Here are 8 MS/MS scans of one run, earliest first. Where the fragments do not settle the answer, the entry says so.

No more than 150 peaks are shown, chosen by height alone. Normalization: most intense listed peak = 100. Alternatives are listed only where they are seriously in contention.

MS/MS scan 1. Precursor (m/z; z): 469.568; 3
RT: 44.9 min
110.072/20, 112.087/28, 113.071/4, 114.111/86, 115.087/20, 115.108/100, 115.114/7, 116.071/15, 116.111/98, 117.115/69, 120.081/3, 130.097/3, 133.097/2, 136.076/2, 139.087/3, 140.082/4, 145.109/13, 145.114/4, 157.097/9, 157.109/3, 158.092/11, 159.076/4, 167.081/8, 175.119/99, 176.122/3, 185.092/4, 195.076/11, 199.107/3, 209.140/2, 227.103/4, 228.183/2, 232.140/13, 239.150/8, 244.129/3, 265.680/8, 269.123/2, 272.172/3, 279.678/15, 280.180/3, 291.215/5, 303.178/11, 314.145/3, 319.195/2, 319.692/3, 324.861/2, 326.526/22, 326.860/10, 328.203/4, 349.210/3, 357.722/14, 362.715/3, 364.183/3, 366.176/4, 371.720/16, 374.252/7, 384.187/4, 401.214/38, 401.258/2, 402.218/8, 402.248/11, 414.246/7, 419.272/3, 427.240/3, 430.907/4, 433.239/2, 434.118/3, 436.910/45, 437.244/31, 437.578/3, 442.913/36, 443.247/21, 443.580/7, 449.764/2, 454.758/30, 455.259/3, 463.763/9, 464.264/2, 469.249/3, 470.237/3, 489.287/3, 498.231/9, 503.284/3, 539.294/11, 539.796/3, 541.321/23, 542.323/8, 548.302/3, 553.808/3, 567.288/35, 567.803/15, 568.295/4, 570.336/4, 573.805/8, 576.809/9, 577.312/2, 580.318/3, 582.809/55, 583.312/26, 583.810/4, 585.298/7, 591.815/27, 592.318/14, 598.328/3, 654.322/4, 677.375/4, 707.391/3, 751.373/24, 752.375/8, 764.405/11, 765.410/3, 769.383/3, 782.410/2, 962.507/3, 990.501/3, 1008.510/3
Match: (itraq4)-SAVRPSPS(ph)PER (prob. 85%) / (itraq4)-SAVRPS(ph)PSPER (prob. 15%)
Elemental formula: C53[13C]3H96N18[15N]O21P
Matched intensity: 65%
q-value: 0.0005
Residues whose order the peaks leave open: P7-S8, P9-E10
Ions assigned (first sequence):
y1	175.119
y3	401.214
b1	232.140
b2	303.178
b3	402.248
b4(2+)	279.678
b5(2+)	328.203
b6(2+)	371.720
y1-H2O	157.109
y1-NH3	158.092
y3-NH3	384.187
y5-H3PO4	567.288
y6-H3PO4	654.322
y7-H3PO4	751.373
y10-H3PO4(2+)	539.294
b4-NH3	541.321
b5-NH3(2+)	319.692
b6-H2O(2+)	362.715
b8-H3PO4(2+)	454.758
b9-H3PO4(2+)	503.284
b10-H3PO4(2+)	567.803
a3	374.252
precursor-H3PO4(3+)	436.910
int PS-CO	157.097
int PS-H2O	167.081
int PS	185.092
int PE-CO	199.107
int PE	227.103
R-NH3 immonium	112.087
cleaved tag	145.109
tag reporter	114.111
tag reporter	115.108
tag reporter	115.114
tag reporter	116.111
tag reporter	117.115
y1 M+1	176.122
b4(2+) M+1	280.180
y3 M+1	402.218
precursor-H3PO4(3+) M+1	437.244
precursor-H3PO4(3+) M+2	437.578
b8-H3PO4(2+) M+1	455.259
y10-H3PO4(2+) M+1	539.796
b4-NH3 M+1	542.323
y5-H3PO4 M+1	568.295
y7-H3PO4 M+1	752.375

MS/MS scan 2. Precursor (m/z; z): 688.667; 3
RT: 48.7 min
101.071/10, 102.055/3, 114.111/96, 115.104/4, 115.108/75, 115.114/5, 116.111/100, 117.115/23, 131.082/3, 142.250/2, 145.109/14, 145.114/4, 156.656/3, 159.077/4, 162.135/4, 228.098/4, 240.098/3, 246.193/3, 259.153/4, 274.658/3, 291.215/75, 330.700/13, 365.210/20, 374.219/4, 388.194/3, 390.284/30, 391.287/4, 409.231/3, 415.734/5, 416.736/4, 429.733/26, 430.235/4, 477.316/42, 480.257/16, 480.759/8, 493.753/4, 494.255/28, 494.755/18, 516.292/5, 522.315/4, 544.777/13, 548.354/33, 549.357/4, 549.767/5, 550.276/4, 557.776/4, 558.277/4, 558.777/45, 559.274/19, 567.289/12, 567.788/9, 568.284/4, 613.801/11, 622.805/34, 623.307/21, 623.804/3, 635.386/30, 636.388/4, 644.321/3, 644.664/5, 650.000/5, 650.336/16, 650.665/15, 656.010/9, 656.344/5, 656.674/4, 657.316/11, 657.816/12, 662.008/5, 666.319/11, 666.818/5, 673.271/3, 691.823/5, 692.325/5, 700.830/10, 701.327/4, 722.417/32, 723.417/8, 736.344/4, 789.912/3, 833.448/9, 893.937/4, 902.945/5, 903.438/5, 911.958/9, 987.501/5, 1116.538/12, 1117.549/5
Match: (itraq4)-NEK(itraq4)S(ph)EEEQSSASVK(itraq4) (prob. 99%)
Elemental formula: C73[13C]9H139N21[15N]3O35P
Matched intensity: 77%
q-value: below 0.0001
Residues whose order the peaks leave open: S4-Q8
Ions assigned:
y1	291.215
y2	390.284
y3	477.316
y4	548.354
y5	635.386
y6	722.417
b1	259.153
b2	388.194
b3(2+)	330.700
y7-NH3	833.448
y12-H3PO4(2+)	789.912
b4-H3PO4(2+)	365.210
b5-H3PO4(2+)	429.733
b6-H3PO4	987.501
b6-H3PO4(2+)	494.255
b7-H3PO4	1116.538
b7-H3PO4(2+)	558.777
b8-H3PO4(2+)	622.805
b9-H3PO4(2+)	666.319
precursor-H3PO4(3+)	656.010
int SA-CO	131.082
int SA	159.077
Q immonium	101.071
E immonium	102.055
cleaved tag	145.109
tag reporter	114.111
tag reporter	115.104
tag reporter	115.108
tag reporter	115.114
tag reporter	116.111
tag reporter	117.115
y2 M+1	391.287
b5-H3PO4(2+) M+1	430.235
b6-H3PO4(2+) M+1	494.755
y4 M+1	549.357
b7-H3PO4(2+) M+1	559.274
b8-H3PO4(2+) M+1	623.307
b8-H3PO4(2+) M+2	623.804
y5 M+1	636.388
precursor-H3PO4(3+) M+1	656.344
precursor-H3PO4(3+) M+2	656.674
b9-H3PO4(2+) M+1	666.818
y6 M+1	723.417
b7-H3PO4 M+1	1117.549

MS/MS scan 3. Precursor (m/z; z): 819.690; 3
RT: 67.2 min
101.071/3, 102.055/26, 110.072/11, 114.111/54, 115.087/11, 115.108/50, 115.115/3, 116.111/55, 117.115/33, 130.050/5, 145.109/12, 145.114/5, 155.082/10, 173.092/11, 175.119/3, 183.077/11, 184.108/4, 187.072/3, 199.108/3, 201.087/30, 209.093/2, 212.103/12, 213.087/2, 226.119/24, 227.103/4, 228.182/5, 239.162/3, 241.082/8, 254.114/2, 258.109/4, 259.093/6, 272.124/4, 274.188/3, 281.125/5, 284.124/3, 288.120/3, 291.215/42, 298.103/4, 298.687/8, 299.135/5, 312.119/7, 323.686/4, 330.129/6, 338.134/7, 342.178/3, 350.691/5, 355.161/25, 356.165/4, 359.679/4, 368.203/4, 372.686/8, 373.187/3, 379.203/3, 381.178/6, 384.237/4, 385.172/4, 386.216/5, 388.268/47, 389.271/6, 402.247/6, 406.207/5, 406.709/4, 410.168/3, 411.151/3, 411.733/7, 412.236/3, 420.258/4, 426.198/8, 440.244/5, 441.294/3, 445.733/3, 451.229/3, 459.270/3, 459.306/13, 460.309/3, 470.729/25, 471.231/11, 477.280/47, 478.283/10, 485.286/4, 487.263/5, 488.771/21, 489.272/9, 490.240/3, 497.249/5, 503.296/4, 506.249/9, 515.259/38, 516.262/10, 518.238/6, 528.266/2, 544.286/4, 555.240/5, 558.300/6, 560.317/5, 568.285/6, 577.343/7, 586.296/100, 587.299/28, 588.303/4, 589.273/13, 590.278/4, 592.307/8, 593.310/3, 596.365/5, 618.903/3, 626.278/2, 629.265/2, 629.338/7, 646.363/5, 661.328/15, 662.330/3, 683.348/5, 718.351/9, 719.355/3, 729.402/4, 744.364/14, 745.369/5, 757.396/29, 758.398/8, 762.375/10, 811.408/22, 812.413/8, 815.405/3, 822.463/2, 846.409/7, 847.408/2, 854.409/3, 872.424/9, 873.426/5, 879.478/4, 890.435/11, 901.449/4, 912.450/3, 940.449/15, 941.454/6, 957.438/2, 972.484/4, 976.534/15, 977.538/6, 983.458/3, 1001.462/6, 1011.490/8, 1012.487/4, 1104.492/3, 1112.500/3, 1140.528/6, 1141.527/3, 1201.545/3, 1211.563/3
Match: (itraq4)-GPSEAPQEAEAEEGATS(ph)DGEK(itraq4) (prob. 90%) / (itraq4)-GPSEAPQEAEAEEGAT(ph)SDGEK(itraq4) (prob. 5%)
Elemental formula: C91[13C]6H154N25[15N]2O45P
Matched intensity: 54%
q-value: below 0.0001
Residues whose order the peaks leave open: G1-S3, E12-S17
Ions assigned (first sequence):
y1	291.215
y2	420.258
y3	477.280
y4	592.307
b3	386.216
b4	515.259
b5	586.296
b6	683.348
b7	811.408
b8	940.449
b9	1011.490
b10	1140.528
b11	1211.563
y1-NH3	274.188
y2-H2O	402.247
y3-H2O	459.270
y5-H3PO4	661.328
y6-H3PO4	762.375
y8-H3PO4	890.435
b3-H2O	368.203
b4-H2O	497.249
b5-H2O	568.285
a4	487.263
a5	558.300
a8	912.450
int AEA-H2O	254.114
int EGA	258.109
int AEA	272.124
int SEA	288.120
int EAE-H2O	312.119
int EAE	330.129
int PQE	355.161
int PSEA	385.172
int EAPQ	426.198
int PQEAE	555.240
int PQEAEA	626.278
Q immonium	101.071
E immonium	102.055
cleaved tag	145.109
tag reporter	114.111
tag reporter	115.108
tag reporter	115.115
tag reporter	116.111
tag reporter	117.115
int PQE M+1	356.165
y3 M+1	478.283
b4 M+1	516.262
b5 M+1	587.299
b5 M+2	588.303
y4 M+1	593.310
y5-H3PO4 M+1	662.330
b7 M+1	812.413
b8 M+1	941.454
b9 M+1	1012.487
b10 M+1	1141.527

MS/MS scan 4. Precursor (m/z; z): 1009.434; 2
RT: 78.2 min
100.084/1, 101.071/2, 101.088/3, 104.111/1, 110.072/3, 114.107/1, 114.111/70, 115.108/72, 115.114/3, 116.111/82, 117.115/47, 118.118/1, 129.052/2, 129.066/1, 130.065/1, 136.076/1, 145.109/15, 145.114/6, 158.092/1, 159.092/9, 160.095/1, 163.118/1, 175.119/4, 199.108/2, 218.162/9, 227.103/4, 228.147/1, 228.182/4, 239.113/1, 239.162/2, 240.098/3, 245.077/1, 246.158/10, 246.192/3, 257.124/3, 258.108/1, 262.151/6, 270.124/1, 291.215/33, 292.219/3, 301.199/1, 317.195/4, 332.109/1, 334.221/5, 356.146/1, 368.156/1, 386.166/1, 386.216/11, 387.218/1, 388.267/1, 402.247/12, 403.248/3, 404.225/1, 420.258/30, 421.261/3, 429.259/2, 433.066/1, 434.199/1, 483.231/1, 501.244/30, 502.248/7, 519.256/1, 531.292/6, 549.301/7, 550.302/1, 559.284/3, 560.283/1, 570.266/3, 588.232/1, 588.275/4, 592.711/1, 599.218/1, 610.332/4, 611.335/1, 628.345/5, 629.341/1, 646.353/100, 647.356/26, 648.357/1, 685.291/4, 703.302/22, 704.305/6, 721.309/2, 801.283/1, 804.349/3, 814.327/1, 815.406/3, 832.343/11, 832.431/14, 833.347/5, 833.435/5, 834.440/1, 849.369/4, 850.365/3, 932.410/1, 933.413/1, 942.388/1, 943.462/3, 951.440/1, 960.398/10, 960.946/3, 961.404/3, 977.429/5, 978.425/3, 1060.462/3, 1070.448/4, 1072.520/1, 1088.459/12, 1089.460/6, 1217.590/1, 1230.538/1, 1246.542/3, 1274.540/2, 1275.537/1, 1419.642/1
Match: (itraq4)-TASDS(ph)DEQQWPEEK(itraq4) (prob. 55%) / (itraq4)-TAS(ph)DSDEQQWPEEK(itraq4) (prob. 40%)
Ions assigned (first sequence):
y1	291.215
y2	420.258
y3	549.301
y4	646.353
y5	832.431
y8	1217.590
b1	246.158
b2	317.195
b3	404.225
b4	519.256
b6	801.283
y2-H2O	402.247
y3-H2O	531.292
y4-H2O	628.345
y5-NH3	815.406
y6-NH3	943.462
b3-H2O	386.216
b4-H2O	501.244
b5-H3PO4	588.275
b6-H3PO4	703.302
b7-H3PO4	832.343
b8-H3PO4	960.398
b9-H3PO4	1088.459
b10-H3PO4	1274.540
a1	218.162
int PE-CO	199.108
int PE	227.103
int EQ-H2O	240.098
int DE	245.077
int QQ	257.124
int EQ	258.108
int PEE	356.146
int EQQ-H2O	368.156
int EQQ	386.166
Q immonium	101.071
W immonium	159.092
cleaved tag	145.109
tag reporter	114.107
tag reporter	114.111
tag reporter	115.108
tag reporter	115.114
tag reporter	116.111
tag reporter	117.115
tag reporter M+1	118.118
W immonium M+1	160.095
y1 M+1	292.219
b3-H2O M+1	387.218
y2-H2O M+1	403.248
y2 M+1	421.261
b4-H2O M+1	502.248
y3 M+1	550.302
y4 M+1	647.356
y4 M+2	648.357
b6-H3PO4 M+1	704.305
b7-H3PO4 M+1	833.347
y5 M+1	833.435
y5 M+2	834.440
b8-H3PO4 M+1	961.404
b9-H3PO4 M+1	1089.460
b10-H3PO4 M+1	1275.537

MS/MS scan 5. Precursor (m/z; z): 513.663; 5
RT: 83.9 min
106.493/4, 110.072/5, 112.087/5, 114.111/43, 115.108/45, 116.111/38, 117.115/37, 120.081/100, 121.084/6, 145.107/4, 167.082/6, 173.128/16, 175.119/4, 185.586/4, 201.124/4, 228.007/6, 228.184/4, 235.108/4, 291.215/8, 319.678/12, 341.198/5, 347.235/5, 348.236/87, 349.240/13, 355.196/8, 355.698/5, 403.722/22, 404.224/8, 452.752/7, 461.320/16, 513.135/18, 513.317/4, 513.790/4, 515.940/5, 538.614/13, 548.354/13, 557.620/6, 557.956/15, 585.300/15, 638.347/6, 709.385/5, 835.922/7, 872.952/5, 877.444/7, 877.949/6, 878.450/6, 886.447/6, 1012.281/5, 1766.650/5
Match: (itraq4)-HRAEAPPLQREDS(ph)GTFSLGK(itraq4) (prob. 80%) / (itraq4)-HRAEAPPLQREDSGT(ph)FSLGK(itraq4) (prob. 10%)
Ions assigned (first sequence):
y1	291.215
y2	348.236
y3	461.320
y4	548.354
b4	638.347
b4(2+)	319.678
b5	709.385
b5(2+)	355.196
b6(2+)	403.722
b14-H3PO4(2+)	835.922
b15-H3PO4(2+)	886.447
int SL-CO	173.128
int SL	201.124
int FS	235.108
H immonium	110.072
R-NH3 immonium	112.087
F immonium	120.081
tag reporter	114.111
tag reporter	115.108
tag reporter	116.111
tag reporter	117.115
F immonium M+1	121.084
y2 M+1	349.240
b5(2+) M+1	355.698
b6(2+) M+1	404.224

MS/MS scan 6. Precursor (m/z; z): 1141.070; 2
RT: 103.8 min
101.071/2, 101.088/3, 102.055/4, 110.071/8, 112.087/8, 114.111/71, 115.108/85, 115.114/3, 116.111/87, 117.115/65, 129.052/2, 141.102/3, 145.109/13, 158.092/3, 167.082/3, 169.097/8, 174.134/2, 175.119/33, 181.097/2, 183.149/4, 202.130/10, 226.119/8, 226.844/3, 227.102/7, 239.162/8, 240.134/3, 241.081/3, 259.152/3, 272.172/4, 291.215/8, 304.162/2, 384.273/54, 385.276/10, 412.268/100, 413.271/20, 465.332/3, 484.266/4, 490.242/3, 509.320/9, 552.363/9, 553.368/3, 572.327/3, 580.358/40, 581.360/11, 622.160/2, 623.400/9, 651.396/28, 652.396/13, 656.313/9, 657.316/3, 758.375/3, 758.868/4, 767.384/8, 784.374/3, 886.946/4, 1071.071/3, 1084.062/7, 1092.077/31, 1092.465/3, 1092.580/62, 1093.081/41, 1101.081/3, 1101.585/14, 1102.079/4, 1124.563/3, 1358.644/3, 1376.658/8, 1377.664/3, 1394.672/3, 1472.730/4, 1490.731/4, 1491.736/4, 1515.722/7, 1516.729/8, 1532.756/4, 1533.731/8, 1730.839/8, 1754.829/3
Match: (itraq4)-GPLPAAPPTAPERQPS(ph)WER (prob. 90%) / (itraq4)-GPLPAAPPT(ph)APERQPSWER (prob. 5%)
Elemental formula: C96[13C]3H154N28[15N]O31P
Matched intensity: 83%
Residues whose order the peaks leave open: P2-L3, P7-S16
Ions assigned (first sequence):
y1	175.119
y2	304.162
y3	490.242
b1	202.130
b3	412.268
b4	509.320
b5	580.358
b6	651.396
y1-NH3	158.092
y5-H3PO4	656.313
y6-H3PO4	784.374
y13-H3PO4	1532.756
a1	174.134
a3	384.273
a5	552.363
a6	623.400
precursor-H3PO4(2+)	1092.077
int PA-CO	141.102
int PA	169.097
int QP	226.119
int PE	227.102
int PAA	240.134
Q immonium	101.071
E immonium	102.055
R-NH3 immonium	112.087
cleaved tag	145.109
tag reporter	114.111
tag reporter	115.108
tag reporter	115.114
tag reporter	116.111
tag reporter	117.115
a3 M+1	385.276
b3 M+1	413.271
a5 M+1	553.368
b5 M+1	581.360
b6 M+1	652.396
y5-H3PO4 M+1	657.316
precursor-H3PO4(2+) M+1	1092.580
precursor-H3PO4(2+) M+2	1093.081

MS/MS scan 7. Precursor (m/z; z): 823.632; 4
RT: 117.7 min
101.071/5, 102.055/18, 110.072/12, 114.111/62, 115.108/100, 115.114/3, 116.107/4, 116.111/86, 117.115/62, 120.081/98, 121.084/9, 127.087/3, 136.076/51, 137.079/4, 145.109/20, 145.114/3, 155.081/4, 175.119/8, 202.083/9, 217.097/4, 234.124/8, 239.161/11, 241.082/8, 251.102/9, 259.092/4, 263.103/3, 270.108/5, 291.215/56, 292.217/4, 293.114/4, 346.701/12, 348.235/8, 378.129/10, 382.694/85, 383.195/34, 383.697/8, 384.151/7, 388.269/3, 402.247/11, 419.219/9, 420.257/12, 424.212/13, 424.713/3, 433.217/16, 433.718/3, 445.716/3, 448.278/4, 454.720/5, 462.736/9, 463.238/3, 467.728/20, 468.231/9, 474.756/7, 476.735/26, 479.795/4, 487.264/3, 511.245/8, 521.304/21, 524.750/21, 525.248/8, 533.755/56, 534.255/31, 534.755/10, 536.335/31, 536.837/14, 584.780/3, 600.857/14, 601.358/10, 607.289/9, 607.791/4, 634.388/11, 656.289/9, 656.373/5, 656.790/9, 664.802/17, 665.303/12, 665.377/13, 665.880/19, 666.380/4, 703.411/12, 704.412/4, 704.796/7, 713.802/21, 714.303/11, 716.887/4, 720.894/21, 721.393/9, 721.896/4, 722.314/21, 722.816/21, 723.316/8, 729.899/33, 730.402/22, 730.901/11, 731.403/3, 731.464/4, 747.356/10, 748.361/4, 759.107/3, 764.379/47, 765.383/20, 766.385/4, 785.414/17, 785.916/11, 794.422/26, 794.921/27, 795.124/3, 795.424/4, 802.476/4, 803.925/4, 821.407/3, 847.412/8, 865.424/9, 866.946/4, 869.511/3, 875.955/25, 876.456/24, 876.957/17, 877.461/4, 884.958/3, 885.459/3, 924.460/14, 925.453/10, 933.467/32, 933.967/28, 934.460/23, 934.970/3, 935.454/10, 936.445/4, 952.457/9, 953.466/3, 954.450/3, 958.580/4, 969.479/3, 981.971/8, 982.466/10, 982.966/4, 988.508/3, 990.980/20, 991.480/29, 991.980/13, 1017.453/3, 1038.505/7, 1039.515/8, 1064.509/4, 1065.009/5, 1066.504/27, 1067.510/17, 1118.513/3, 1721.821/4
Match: (itraq4)-FRGSGDTSNFDDYEEEEIRVS(ph)ITEK(itraq4) (prob. 99%)
Elemental formula: C132[13C]6H212N35[15N]2O54P
Matched intensity: 85%
Residues whose order the peaks leave open: F1-R2, G3-D6, Y13-S21
Ions assigned:
y1	291.215
y2	420.257
y3	521.304
y4	634.388
b2	448.278
b6	764.379
b6(2+)	382.694
b7	865.424
b7(2+)	433.217
b8	952.457
b8(2+)	476.735
b9	1066.504
b9(2+)	533.755
b10(2+)	607.289
b11(2+)	664.802
b12(2+)	722.314
y2-H2O	402.247
y5-H3PO4	703.411
y6-H3PO4	802.476
y7-H3PO4	958.580
y7-H3PO4(2+)	479.795
y8-H3PO4(2+)	536.335
y9-H3PO4(2+)	600.857
y10-H3PO4(2+)	665.377
y11-H3PO4(2+)	729.899
y12-H3PO4(2+)	794.422
y13-H3PO4(2+)	875.955
y14-H3PO4(2+)	933.467
y15-H3PO4(2+)	990.980
y16-H3PO4(2+)	1064.509
b6-NH3	747.356
b7-H2O	847.412
b7-H2O(2+)	424.212
b8-H2O(2+)	467.728
b9-H2O(2+)	524.750
b11-NH3(2+)	656.289
b12-NH3(2+)	713.802
a8	924.460
a9	1038.505
int SN	202.083
int EE-H2O	241.082
int EE	259.092
int FD	263.103
int YE	293.114
int FDD	378.129
E immonium	102.055
F immonium	120.081
Y immonium	136.076
cleaved tag	145.109
tag reporter	114.111
tag reporter	115.108
tag reporter	115.114
tag reporter	116.107
tag reporter	116.111
tag reporter	117.115
F immonium M+1	121.084
Y immonium M+1	137.079
y1 M+1	292.217
b6(2+) M+1	383.195
b6(2+) M+2	383.697
b7-H2O(2+) M+1	424.713
b7(2+) M+1	433.718
b8-H2O(2+) M+1	468.231
b9-H2O(2+) M+1	525.248
b9(2+) M+1	534.255
b9(2+) M+2	534.755
y8-H3PO4(2+) M+1	536.837
y9-H3PO4(2+) M+1	601.358
b10(2+) M+1	607.791
b11-NH3(2+) M+1	656.790
b11(2+) M+1	665.303
y10-H3PO4(2+) M+1	665.880
y10-H3PO4(2+) M+2	666.380
y5-H3PO4 M+1	704.412
b12-NH3(2+) M+1	714.303
b12(2+) M+1	722.816
b12(2+) M+2	723.316
y11-H3PO4(2+) M+1	730.402
y11-H3PO4(2+) M+2	730.901
y11-H3PO4(2+) M+3	731.403
b6-NH3 M+1	748.361
b6 M+1	765.383
b6 M+2	766.385
y12-H3PO4(2+) M+1	794.921
y12-H3PO4(2+) M+2	795.424
y13-H3PO4(2+) M+1	876.456
y13-H3PO4(2+) M+2	876.957
y13-H3PO4(2+) M+3	877.461
y14-H3PO4(2+) M+1	933.967
y14-H3PO4(2+) M+2	934.460
y14-H3PO4(2+) M+3	934.970
b8 M+1	953.466
y15-H3PO4(2+) M+1	991.480
y15-H3PO4(2+) M+2	991.980
a9 M+1	1039.515
y16-H3PO4(2+) M+1	1065.009
b9 M+1	1067.510

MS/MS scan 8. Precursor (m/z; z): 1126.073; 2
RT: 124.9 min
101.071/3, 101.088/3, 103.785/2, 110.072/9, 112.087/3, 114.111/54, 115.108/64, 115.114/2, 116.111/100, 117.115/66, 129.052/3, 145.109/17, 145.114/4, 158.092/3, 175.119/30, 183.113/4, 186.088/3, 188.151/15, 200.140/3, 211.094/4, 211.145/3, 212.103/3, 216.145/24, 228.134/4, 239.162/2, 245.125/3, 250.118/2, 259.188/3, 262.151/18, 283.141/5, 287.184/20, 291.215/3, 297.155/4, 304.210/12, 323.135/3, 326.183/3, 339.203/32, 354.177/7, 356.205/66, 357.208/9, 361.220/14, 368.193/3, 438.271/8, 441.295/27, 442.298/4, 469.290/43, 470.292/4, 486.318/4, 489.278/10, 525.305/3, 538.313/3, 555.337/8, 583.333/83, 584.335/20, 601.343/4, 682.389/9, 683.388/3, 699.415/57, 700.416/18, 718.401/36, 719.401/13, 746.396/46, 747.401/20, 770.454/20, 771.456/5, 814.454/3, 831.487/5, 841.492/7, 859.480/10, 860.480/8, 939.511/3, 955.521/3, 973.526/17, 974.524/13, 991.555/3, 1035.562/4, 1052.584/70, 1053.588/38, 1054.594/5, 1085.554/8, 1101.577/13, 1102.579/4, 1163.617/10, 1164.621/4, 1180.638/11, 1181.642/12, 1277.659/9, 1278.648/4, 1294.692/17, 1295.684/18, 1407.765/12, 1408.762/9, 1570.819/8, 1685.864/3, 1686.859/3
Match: (itraq4)-AAS(ph)LNYLNQPNAAPLQVSR (prob. 99%)
Elemental formula: C92[13C]3H156N28[15N]O32P
Matched intensity: 86%
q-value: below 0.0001
Residues whose order the peaks leave open: S3-N5, P14-L15
Ions assigned:
y1	175.119
y2	262.151
y3	361.220
y4	489.278
y6	699.415
y7	770.454
y8	841.492
y9	955.521
y10	1052.584
y11	1180.638
y12	1294.692
y13	1407.765
y14	1570.819
b1	216.145
b2	287.184
y1-NH3	158.092
y2-NH3	245.125
y6-NH3	682.389
y10-NH3	1035.562
y11-NH3	1163.617
y12-NH3	1277.659
b3-H3PO4	356.205
b4-H3PO4	469.290
b5-H3PO4	583.333
b6-H3PO4	746.396
b7-H3PO4	859.480
b8-H3PO4	973.526
b9-H3PO4	1101.577
a1	188.151
a2	259.188
int NA	186.088
int LN-CO	200.140
int PL	211.145
int PN	212.103
int LN	228.134
int PNA	283.141
int PLQ	339.203
int PNAA	354.177
int PLQV	438.271
int PLQVS	525.305
Q immonium	101.071
R-NH3 immonium	112.087
cleaved tag	145.109
tag reporter	114.111
tag reporter	115.108
tag reporter	115.114
tag reporter	116.111
tag reporter	117.115
b3-H3PO4 M+1	357.208
b4-H3PO4 M+1	470.292
b5-H3PO4 M+1	584.335
y6-NH3 M+1	683.388
y6 M+1	700.416
b6-H3PO4 M+1	747.401
y7 M+1	771.456
b7-H3PO4 M+1	860.480
b8-H3PO4 M+1	974.524
y10 M+1	1053.588
y10 M+2	1054.594
b9-H3PO4 M+1	1102.579
y11-NH3 M+1	1164.621
y11 M+1	1181.642
y12 M+1	1295.684
y13 M+1	1408.762

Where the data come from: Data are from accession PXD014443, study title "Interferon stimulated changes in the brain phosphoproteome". Taxonomy: Mus musculus. The study asks how type I interferon (IFN-α) changes protein phosphorylation in the brain. Primary mouse microglia and astrocytes were treated with IFN-α for 0, 5, 15 and 30 min, and cerebella of transgenic GIFN39 mice with brain-targeted IFN-α production were compared with wild-type mice. Conditions were multiplexed with isobaric labels, and peptides were split into phospho-enriched and non-phosphorylated populations with HILIC fractionation. Urea/thiourea lysis, reduction/alkylation, trypsin digestion, 4-plex iTRAQ labelling, phosphopeptide enrichment into single, multi and non-phosphorylated pools, offline HILIC fractionation (10 fractions), DDA on Q Exactive Plus. Sample details: material: primary astrocytes; extract: singly phosphorylated peptides; fraction: 2. Protease: trypsin.